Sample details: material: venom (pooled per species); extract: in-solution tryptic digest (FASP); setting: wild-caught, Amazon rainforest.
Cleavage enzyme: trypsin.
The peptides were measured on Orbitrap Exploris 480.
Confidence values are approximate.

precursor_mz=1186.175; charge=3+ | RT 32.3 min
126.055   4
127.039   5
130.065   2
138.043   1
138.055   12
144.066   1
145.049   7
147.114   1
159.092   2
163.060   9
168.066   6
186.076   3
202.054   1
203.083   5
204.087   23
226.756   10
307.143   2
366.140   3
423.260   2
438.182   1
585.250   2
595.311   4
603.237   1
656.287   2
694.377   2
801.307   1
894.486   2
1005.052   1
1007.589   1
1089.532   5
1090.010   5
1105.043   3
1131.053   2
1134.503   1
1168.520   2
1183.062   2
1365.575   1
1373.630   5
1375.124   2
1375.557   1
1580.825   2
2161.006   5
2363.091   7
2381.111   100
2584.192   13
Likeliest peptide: GDSSN[+1378.4757]HSSGNLDISIVGDYIK
Assignment confidence: highly likely
Mods: an N-glycan of composition HexNAc2Hex6 on N5 | Measured neutral mass: 3555.503 Da | Stretches of unproven order: G1-H6, S7-D12, S14-I15, G17-D18, Y19-I20
Explained peaks:
- oxonium HexNAc fragment, 138.055
- oxonium HexNAc fragment, 144.066
- y1, 147.114
- oxonium HexNAc-2H2O, 168.066
- oxonium HexNAc-H2O, 186.076
- oxonium HexNAc, 204.087
- oxonium HexHexNAc, 366.140
- y3, 423.260
- y5, 595.311
- y6, 694.377
- y8, 894.486
- y9, 1007.589
- Y0++, 1089.532
- Y3++, 1373.630
- y15, 1580.825
- Y1, 2381.111
- Y2, 2584.192